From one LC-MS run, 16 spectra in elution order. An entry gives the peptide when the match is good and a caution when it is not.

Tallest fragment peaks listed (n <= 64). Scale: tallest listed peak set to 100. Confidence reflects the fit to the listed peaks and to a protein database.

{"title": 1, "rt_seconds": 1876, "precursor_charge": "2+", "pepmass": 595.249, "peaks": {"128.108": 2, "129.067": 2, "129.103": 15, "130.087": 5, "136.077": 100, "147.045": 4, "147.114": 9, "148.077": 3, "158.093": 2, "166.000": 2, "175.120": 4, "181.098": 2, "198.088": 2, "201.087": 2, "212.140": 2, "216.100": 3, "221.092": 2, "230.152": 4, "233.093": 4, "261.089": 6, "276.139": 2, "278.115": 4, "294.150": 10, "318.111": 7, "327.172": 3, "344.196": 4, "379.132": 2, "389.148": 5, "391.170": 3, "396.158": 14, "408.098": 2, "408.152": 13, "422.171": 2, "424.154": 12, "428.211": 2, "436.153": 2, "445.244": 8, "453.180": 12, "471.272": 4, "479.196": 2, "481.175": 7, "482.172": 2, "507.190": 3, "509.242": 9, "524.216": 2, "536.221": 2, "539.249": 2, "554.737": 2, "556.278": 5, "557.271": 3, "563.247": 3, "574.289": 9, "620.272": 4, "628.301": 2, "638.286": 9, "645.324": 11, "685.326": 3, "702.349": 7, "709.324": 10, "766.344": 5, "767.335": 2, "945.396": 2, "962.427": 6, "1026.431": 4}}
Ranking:
1) YN[Ammonia-loss]YGAETNM[Oxidation]K: moderate, 70%
What each peak is:
int GA 129.07
y1-H2O 129.10
y1-NH3 130.09
imm(Y) 136.08
y1 147.11
int TN-H2O 198.09
int AE 201.09
int TN 216.10
int YG 221.09
y2-CH4SO 230.15
a2 233.09
b2 261.09
y2-H2O 276.14
y2 294.15
int N[Ammonia-loss]YG 318.11
y3-CH4SO 344.20
int N[Ammonia-loss]YGA 389.15
y3-NH3 391.17
a3 396.16
b3 424.15
y4-CH4SO 445.24
a4 453.18
b4 481.18
y4 509.24
precursor-CH4SO²⁺ 563.25
y5-CH4SO 574.29
y5-H2O 620.27
y5 638.29
y6-CH4SO 645.32
y7-CH4SO 702.35
y6 709.32
y7 766.34
y9-CH4SO 962.43
y9 1026.43

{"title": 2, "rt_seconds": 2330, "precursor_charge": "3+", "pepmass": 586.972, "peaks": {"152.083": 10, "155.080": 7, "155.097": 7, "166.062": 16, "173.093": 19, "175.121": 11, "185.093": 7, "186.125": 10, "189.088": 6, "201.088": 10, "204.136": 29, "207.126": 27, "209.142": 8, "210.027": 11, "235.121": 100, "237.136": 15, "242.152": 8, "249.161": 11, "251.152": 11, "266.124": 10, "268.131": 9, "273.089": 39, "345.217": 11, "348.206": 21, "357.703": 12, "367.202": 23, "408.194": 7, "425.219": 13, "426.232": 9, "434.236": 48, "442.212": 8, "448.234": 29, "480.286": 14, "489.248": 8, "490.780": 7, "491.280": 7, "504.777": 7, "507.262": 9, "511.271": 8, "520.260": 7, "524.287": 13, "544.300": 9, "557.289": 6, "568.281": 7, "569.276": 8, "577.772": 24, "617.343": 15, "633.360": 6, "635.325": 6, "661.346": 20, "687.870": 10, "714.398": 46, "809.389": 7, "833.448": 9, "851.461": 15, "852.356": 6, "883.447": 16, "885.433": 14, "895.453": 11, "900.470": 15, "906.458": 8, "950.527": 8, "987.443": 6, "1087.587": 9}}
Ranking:
1) AETT[Dehydrated]STVHVHPHLYGK: low, 50%
2) AET[Dehydrated]TSTVHVHPHLYGK: very low, 30%
What each peak is for the leading candidate:
a2 173.09
y2-H2O 186.13
b2 201.09
y2 204.14
int PHL 348.21
y6²⁺ 357.70
y3 367.20
int STVH 425.22
y7²⁺ 426.23
y4 480.29
int PHLY 511.27
y9²⁺ 544.30
y5 617.34
y12²⁺ 687.87
y6 714.40
b8 809.39
y7 851.46
y8 950.53
y9 1087.59

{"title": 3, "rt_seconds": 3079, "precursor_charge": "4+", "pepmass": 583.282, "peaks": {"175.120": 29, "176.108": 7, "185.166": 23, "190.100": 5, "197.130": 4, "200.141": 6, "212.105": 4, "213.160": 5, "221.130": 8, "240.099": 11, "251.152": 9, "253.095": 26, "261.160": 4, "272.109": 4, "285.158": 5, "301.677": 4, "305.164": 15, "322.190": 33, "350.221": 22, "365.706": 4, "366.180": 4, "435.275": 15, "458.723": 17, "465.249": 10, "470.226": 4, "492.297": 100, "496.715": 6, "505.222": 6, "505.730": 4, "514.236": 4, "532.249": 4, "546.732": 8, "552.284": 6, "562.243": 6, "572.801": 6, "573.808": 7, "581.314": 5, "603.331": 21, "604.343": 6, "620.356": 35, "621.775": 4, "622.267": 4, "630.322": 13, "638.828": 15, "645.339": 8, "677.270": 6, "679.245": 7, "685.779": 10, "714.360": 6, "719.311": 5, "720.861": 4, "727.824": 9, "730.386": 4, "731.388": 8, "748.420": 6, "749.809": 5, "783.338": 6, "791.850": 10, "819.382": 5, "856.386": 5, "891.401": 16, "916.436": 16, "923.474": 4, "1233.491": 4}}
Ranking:
1) VIHDSQNN[Ammonia-loss]YDREQQQGLFR: very low, 30%
2) VIHDSQN[Ammonia-loss]NYDREQQQGLFR: very low, 30%
3) VIHDSQ[Ammonia-loss]NNYDREQQQGLFR: very low, 15%
What each peak is for the leading candidate:
y1 175.12
a2 185.17
b2 213.16
int IH 251.15
int HD 253.10
int LF 261.16
y2-NH3 305.16
y2 322.19
b3 350.22
int IHD 366.18
y3 435.28
b4 465.25
y4 492.30
b5 552.28
y9-NH3²⁺ 572.80
y9²⁺ 581.31
y5-NH3 603.33
y5 620.36
y10²⁺ 638.83
b12-NH3²⁺ 719.31
b12²⁺ 727.82
y6-NH3 731.39
y6 748.42
b13-NH3²⁺ 783.34
b13²⁺ 791.85
b8 891.40

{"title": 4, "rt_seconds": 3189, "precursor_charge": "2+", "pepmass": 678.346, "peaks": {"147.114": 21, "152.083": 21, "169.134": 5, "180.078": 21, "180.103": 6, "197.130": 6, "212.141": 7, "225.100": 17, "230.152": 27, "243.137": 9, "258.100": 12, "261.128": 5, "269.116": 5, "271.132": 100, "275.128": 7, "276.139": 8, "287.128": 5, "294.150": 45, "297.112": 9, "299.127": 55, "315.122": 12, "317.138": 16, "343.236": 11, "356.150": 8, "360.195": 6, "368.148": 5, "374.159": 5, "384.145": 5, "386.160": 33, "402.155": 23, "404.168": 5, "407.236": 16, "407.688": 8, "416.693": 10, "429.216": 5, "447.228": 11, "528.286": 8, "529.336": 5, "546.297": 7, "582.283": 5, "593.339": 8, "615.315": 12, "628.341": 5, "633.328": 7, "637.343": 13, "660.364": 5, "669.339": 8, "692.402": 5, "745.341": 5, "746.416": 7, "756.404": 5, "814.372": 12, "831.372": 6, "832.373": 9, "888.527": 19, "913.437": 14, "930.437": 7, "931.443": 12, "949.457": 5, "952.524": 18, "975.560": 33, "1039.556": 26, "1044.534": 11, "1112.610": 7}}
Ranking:
1) [Acetyl]-HHSPVYSVIM[Oxidation]K: high, 90%
What each peak is:
y1 147.11
a1 152.08
int PV-CO 169.13
b1 180.08
int PV 197.13
int HS 225.10
y2-CH4SO 230.15
int IM[Oxidation] 261.13
y2-H2O 276.14
y2 294.15
b2-H2O 299.13
b2 317.14
y3-CH4SO 343.24
int PVY 360.20
b3-H2O 386.16
b3 404.17
y3 407.24
b7-H2O²⁺ 416.69
int SPVY 447.23
y5-CH4SO 529.34
int PVYSV 546.30
b5-H2O 582.28
y5 593.34
precursor-H2O²⁺ 669.34
y6-CH4SO 692.40
b6-H2O 745.34
y6 756.40
b7-H2O 832.37
y8-CH4SO 888.53
b8-H2O 931.44
b8 949.46
y8 952.52
y9-CH4SO 975.56
y9 1039.56
b9-H2O 1044.53
y10-CH4SO 1112.61

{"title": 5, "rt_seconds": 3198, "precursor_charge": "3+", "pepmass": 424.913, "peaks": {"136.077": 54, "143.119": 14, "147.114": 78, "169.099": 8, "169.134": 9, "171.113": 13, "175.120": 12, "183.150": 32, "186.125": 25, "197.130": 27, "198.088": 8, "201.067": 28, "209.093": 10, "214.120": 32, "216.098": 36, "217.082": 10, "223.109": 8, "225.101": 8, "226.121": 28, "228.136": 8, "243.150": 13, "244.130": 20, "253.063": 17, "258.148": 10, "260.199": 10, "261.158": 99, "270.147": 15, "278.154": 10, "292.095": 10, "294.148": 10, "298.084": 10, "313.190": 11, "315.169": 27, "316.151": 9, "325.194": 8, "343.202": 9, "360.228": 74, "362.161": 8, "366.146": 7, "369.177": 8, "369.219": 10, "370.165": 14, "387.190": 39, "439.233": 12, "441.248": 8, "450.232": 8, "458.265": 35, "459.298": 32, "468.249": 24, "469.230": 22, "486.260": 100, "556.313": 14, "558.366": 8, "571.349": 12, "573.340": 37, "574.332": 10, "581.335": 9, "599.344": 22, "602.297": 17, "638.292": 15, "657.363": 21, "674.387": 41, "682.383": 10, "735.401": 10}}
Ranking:
1) [Acetyl]-KSEVITNVVNK: high, 90%
What each peak is:
a1 143.12
y1 147.11
b1 171.11
int NV-CO 186.13
int TN-H2O 198.09
int NV 214.12
int TN 216.10
int SE 217.08
y2-NH3 244.13
b2 258.15
y2 261.16
int NVV 313.19
int TNV 315.17
int SEV 316.15
y3-NH3 343.20
y3 360.23
b3-H2O 369.18
b3-NH3 370.17
b3 387.19
a4 458.27
y4 459.30
b4-H2O 468.25
b4-NH3 469.23
b4 486.26
y5-NH3 556.31
a5 571.35
y5 573.34
b5-H2O 581.34
b5 599.34
y6-NH3 657.36
y6 674.39
b6-H2O 682.38

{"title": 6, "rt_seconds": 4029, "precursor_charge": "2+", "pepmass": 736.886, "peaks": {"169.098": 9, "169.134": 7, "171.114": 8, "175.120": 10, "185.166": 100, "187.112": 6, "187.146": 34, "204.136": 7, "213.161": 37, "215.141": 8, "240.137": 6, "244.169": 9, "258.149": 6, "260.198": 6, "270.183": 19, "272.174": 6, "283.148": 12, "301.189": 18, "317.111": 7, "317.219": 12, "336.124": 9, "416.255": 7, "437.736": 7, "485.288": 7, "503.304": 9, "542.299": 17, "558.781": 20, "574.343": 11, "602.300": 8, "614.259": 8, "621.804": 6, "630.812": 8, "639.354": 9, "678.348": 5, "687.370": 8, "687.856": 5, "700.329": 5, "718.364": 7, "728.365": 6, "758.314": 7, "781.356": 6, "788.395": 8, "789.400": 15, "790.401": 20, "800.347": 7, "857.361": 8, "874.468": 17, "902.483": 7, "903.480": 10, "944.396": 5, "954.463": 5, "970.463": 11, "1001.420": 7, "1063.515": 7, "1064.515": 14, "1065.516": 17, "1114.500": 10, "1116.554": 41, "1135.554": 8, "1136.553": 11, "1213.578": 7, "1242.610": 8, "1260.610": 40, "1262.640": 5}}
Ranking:
1) VIGSP[Oxidation]EHYAWGIK: moderate, 75%
What each peak is:
int IG 171.11
a2 185.17
b2 213.16
int IGS-H2O 240.14
int IGS 258.15
y2 260.20
b3 270.18
y3 317.22
y7²⁺ 437.74
y4-H2O 485.29
y4 503.30
y9²⁺ 558.78
y5 574.34
y10²⁺ 602.30
int P[Oxidation]EHYA 614.26
y11-H2O²⁺ 621.80
y11²⁺ 630.81
y12-H2O²⁺ 678.35
b7-H2O 718.36
precursor-NH3²⁺ 728.37
int P[Oxidation]EHYAW 800.35
y7 874.47
b9 970.46
y9 1116.55
b11 1213.58
y11-H2O 1242.61
y11 1260.61

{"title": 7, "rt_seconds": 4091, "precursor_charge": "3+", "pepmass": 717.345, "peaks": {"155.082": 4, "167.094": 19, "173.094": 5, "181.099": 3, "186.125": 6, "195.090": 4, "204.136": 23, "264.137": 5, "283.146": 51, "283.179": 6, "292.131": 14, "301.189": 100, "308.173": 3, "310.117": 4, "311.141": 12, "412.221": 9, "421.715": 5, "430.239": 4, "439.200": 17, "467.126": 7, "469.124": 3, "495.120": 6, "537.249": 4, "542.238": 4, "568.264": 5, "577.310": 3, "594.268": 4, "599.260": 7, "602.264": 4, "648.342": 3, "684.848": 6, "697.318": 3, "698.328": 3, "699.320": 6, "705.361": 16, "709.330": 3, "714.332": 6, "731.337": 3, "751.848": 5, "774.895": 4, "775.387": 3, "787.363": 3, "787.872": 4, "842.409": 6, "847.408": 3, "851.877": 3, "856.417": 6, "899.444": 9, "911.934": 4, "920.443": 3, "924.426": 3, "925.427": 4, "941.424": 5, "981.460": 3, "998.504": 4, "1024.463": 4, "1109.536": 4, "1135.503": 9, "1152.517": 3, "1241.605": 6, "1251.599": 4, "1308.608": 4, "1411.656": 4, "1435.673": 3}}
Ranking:
1) FYQYIH[Carbamidomethyl]DQVGHGAFEPGK: moderate, 75%
What each peak is:
int PG 155.08
int GH-CO 167.09
y2-H2O 186.13
int GH 195.09
y2 204.14
int YQ-CO 264.14
a2 283.15
y3-H2O 283.18
int YQ 292.13
y3 301.19
int IH[Carbamidomethyl] 308.17
int H[Carbamidomethyl]D 310.12
b2 311.14
y4-H2O 412.22
y8²⁺ 421.72
y4 430.24
b3 439.20
b4 602.26
y6 648.34
b5-NH3 698.33
y7 705.36
y13-H2O²⁺ 709.33
b11-H2O²⁺ 714.33
b12²⁺ 751.85
y14²⁺ 774.90
b13²⁺ 787.36
y15-H2O²⁺ 847.41
y15²⁺ 856.42
y9 899.44
y16-NH3²⁺ 911.93
y16²⁺ 920.44
b15²⁺ 925.43
y10 998.50
b7 1024.46
y11-NH3 1109.54
b8-NH3 1135.50
b8 1152.52
y12 1241.61
b9 1251.60
b10 1308.61
y13 1435.67

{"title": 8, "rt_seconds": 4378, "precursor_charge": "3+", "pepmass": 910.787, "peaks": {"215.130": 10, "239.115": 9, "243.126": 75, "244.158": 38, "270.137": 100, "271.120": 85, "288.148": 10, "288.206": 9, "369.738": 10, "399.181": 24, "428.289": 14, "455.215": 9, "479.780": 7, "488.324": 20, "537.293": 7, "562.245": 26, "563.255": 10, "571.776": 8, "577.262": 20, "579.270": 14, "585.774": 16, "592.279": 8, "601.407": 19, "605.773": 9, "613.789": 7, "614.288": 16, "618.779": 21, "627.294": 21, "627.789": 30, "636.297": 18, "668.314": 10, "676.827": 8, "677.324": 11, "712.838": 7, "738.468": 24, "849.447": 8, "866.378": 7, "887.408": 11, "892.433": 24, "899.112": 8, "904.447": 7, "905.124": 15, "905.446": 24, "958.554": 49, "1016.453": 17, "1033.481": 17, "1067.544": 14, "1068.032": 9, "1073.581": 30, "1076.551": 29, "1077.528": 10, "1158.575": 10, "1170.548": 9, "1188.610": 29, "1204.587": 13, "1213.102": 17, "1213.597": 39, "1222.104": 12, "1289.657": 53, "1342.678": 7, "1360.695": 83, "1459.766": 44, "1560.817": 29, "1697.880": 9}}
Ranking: no confident match

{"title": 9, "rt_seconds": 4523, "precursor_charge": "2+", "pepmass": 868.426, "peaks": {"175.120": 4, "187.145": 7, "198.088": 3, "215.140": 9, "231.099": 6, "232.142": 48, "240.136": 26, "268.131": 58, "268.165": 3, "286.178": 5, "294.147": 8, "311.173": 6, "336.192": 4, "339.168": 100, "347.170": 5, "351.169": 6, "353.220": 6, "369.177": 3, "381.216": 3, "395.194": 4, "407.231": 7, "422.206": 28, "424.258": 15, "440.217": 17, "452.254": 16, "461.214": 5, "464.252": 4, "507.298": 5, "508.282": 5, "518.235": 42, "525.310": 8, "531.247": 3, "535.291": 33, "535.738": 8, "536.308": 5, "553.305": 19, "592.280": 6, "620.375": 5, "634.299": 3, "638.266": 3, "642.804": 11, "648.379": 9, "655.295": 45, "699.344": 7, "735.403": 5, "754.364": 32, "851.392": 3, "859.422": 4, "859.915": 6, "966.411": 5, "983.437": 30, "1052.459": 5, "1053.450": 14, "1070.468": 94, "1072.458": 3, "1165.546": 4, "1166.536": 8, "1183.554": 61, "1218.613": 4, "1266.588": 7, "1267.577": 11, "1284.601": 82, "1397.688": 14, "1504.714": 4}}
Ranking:
1) D[Dehydrated]GLALTLSNDVHGNDGR: high, 85%
What each peak is:
y1 175.12
int LT-CO 187.15
int LT 215.14
y2 232.14
a3 240.14
b3 268.13
int ALT-H2O 268.17
int ALT 286.18
a4 311.17
b4 339.17
y3 347.17
a5 424.26
b5 452.25
y4 461.21
y5 518.24
a6 525.31
b6-H2O 535.29
y10²⁺ 535.74
b6 553.31
y11²⁺ 592.28
y6-NH3 638.27
y12²⁺ 642.80
b7-H2O 648.38
y6 655.30
y13²⁺ 699.34
b8-H2O 735.40
y7 754.36
precursor-H2O²⁺ 859.42
precursor-NH3²⁺ 859.92
y9-NH3 966.41
y9 983.44
y10-H2O 1052.46
y10-NH3 1053.45
y10 1070.47
y11-H2O 1165.55
y11-NH3 1166.54
y11 1183.55
b12 1218.61
y12-H2O 1266.59
y12-NH3 1267.58
y12 1284.60
y13 1397.69
b15 1504.71

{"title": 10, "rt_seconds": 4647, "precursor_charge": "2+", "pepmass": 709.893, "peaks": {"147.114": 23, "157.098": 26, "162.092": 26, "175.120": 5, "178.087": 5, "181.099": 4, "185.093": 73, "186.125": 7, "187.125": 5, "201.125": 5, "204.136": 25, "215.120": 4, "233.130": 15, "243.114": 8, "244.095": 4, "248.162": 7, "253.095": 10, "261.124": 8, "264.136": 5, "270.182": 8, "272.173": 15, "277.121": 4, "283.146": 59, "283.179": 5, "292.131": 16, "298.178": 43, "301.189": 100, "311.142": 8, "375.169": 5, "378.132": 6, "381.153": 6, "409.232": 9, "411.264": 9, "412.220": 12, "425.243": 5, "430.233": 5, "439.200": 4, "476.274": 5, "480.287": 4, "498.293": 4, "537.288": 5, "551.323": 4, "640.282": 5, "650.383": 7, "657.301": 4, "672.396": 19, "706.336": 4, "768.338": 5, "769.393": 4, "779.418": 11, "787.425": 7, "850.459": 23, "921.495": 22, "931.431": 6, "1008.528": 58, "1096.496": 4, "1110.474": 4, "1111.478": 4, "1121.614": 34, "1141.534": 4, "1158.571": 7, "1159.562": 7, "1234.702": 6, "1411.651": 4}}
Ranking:
1) [Delta:H(2)C(2)]-SAILSAAELQHPR: moderate, 75%
What each peak is:
a2 157.10
y1 175.12
b2 185.09
int LS 201.13
a3 270.18
y2 272.17
b3 298.18
y3 409.23
b4 411.26
b5-H2O 480.29
b5 498.29
y4 537.29
b6-H2O 551.32
y5 650.38
y6 779.42
y7 850.46
y8 921.50
y9 1008.53
y10 1121.61
y11 1234.70

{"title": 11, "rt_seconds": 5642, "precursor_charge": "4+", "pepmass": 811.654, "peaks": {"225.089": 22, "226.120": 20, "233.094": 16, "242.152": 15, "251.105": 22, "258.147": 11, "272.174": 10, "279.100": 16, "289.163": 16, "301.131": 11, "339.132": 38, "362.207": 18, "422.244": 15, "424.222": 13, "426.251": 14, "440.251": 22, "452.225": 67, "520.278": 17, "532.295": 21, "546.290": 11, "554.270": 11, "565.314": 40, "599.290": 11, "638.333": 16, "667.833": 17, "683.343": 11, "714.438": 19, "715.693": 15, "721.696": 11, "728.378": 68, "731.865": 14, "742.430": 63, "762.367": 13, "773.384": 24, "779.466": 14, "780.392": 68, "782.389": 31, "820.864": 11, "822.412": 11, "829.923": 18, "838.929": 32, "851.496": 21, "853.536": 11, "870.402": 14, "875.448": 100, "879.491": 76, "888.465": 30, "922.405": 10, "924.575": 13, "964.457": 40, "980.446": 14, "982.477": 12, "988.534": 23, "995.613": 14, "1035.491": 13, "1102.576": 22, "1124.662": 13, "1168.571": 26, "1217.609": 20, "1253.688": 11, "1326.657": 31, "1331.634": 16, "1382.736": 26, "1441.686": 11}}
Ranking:
1) FRVEPLHPDQDQTLVHYSVW[Oxidation]PYSASQK: high, 90%
What each peak is:
int YS-H2O 233.09
int YS 251.11
y2-NH3 258.15
int HY 301.13
y3 362.21
b7²⁺ 440.25
y5 520.28
b4 532.30
b9²⁺ 546.29
b16³⁺ 638.33
b11²⁺ 667.83
y6 683.34
a6 714.44
b18³⁺ 721.70
b12²⁺ 731.87
b6 742.43
b13-H2O²⁺ 773.38
y7 780.39
b13²⁺ 782.39
b14-H2O²⁺ 829.92
b14²⁺ 838.93
a7 851.50
b7 879.49
b15²⁺ 888.47
y8-H2O 964.46
y8 982.48
y10 1168.57
y11 1331.63

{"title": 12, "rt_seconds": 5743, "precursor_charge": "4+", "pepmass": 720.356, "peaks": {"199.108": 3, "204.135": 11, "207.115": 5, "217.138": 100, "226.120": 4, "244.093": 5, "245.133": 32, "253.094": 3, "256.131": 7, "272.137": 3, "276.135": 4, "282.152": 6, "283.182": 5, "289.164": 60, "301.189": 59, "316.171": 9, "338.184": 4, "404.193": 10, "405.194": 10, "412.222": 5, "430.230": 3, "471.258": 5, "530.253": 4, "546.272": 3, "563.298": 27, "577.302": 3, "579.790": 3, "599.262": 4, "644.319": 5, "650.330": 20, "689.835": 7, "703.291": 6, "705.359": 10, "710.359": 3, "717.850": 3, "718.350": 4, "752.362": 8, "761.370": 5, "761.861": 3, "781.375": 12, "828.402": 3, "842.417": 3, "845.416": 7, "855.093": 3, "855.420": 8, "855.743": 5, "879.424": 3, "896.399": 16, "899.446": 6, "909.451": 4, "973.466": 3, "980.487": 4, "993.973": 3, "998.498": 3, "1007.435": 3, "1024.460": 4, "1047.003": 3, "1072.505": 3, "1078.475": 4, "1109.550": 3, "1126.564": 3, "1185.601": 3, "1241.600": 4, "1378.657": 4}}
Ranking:
1) MIAPTSK[Carbamidomethyl]FYQYIHDQVGHGAFEPGK: moderate, 70%
What each peak is:
int PT 199.11
y2 204.14
a2 217.14
int DQ 244.09
b2 245.13
int HD 253.09
int GAF 276.14
y3 301.19
b3 316.17
y4-H2O 412.22
y4 430.23
int PTSK[Carbamidomethyl] 471.26
y5 577.30
y13²⁺ 689.84
y7 705.36
y8 842.42
y22³⁺ 855.09
y22³⁺ iso1 855.42
y9 899.45
y17²⁺ 973.47
y10-H2O 980.49
y10 998.50
y18²⁺ 1047.00
y11-NH3 1109.55
y11 1126.56
y12 1241.60
y13 1378.66

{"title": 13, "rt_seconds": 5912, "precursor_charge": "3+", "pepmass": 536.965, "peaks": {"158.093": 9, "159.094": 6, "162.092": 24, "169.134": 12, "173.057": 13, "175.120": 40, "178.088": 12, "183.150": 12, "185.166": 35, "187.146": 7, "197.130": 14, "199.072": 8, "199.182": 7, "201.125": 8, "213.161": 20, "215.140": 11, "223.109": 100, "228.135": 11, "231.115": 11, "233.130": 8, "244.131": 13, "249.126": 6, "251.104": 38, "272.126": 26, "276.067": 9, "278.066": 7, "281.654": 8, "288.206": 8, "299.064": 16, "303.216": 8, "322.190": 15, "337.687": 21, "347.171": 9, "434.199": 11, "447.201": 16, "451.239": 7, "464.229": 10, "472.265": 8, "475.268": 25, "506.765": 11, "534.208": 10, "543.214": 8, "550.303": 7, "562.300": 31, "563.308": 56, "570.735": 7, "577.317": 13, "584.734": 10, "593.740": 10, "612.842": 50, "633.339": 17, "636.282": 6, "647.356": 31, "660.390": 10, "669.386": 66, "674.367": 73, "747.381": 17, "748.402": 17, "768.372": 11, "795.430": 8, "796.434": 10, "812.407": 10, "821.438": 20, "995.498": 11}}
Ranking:
1) DGVLVINIE[Dehydrated]DDRIR: moderate, 75%
2) DGVLVINIED[Dehydrated]DRIR: very low, 5%
3) DGVLVINIEDD[Dehydrated]RIR: very low, 5%
What each peak is for the leading candidate:
y1-NH3 158.09
b2 173.06
y1 175.12
a3 244.13
b3 272.13
y2 288.21
y5²⁺ 337.69
y8²⁺ 506.77
y9²⁺ 563.31
y10²⁺ 612.84
y11²⁺ 669.39
y5 674.37
y6-NH3 768.37
y8-NH3 995.50

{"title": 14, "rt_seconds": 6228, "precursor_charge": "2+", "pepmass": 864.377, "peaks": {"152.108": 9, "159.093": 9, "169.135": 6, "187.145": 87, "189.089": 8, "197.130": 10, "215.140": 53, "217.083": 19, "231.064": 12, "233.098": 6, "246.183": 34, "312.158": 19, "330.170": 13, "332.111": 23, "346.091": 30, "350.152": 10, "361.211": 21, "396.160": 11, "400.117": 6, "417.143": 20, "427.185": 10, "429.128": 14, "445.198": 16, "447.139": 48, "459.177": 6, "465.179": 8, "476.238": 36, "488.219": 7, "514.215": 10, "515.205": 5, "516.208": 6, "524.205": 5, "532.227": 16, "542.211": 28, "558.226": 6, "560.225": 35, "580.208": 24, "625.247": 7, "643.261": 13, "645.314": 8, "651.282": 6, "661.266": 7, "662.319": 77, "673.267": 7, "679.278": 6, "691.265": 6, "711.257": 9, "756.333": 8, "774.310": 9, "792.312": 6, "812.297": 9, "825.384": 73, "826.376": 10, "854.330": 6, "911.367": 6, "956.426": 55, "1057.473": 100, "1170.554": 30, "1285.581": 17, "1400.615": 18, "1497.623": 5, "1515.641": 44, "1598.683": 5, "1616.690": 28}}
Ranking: none found

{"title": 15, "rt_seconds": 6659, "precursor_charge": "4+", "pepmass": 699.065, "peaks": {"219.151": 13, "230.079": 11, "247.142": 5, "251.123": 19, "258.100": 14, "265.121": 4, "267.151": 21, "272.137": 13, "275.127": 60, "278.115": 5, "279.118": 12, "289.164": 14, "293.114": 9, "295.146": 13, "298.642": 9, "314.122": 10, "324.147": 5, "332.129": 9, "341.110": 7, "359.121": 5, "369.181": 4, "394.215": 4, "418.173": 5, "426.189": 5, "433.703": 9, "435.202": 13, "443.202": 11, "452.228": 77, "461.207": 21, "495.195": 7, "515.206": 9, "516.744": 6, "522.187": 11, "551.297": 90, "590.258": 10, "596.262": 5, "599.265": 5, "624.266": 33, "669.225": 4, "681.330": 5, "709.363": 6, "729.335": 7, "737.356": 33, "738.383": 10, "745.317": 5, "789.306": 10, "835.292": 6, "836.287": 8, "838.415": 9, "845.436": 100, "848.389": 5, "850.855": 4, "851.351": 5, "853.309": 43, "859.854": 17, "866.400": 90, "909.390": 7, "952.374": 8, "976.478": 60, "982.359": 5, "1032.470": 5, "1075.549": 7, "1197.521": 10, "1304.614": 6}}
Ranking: unassigned

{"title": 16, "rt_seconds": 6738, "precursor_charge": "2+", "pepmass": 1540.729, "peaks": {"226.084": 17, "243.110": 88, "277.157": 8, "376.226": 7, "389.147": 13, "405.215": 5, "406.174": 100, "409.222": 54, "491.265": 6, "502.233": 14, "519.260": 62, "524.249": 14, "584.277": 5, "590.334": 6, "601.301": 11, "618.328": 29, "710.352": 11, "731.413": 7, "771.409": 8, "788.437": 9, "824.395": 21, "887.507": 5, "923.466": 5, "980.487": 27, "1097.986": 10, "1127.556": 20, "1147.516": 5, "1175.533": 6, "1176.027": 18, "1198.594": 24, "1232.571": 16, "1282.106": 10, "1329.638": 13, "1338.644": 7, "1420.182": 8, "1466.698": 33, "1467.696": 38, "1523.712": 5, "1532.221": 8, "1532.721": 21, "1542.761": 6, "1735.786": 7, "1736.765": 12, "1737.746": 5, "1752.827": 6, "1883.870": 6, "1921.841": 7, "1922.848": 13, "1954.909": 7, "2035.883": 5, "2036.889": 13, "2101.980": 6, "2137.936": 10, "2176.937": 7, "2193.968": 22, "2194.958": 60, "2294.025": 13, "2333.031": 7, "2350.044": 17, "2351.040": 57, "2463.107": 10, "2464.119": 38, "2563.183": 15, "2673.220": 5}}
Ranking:
1) NQYLVLGVGTNWN[Ammonia-loss]GDHMAFGVNSVDSFR: low, 55%
2) NQYLVLGVGTN[Ammonia-loss]WNGDHMAFGVNSVDSFR: very low, 15%
What each peak is for the leading candidate:
b2-NH3 226.08
b2 243.11
int YL 277.16
int YLV 376.23
b3-NH3 389.15
int QYL 405.22
b3 406.17
y3 409.22
a4 491.27
b4-NH3 502.23
b4 519.26
y4 524.25
a5 590.33
b5-NH3 601.30
b5 618.33
y6 710.35
b6 731.41
b7-NH3 771.41
b7 788.44
y7 824.40
b8 887.51
y8 923.47
y9 980.49
y10 1127.56
y22²⁺ 1175.53
y11 1198.59
y12 1329.64
y13 1466.70
y13 iso1 1467.70
precursor-NH3²⁺ 1532.22
precursor-NH3²⁺ iso1 1532.72
y17 1921.84
y17 iso1 1922.85
y18 2035.88
y18 iso1 2036.89
y20-NH3 2176.94
y20 2193.97
y22-NH3 2333.03
y22 2350.04

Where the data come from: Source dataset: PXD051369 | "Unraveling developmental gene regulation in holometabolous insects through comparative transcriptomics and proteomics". Organism(s): Bombyx mori. Sample conditions: material: whole animal; time: egg, freshly laid (white); stage: egg. Digested with trypsin. The mass spectrometer used was Orbitrap Exploris 480, with HCD as the fragmentation method.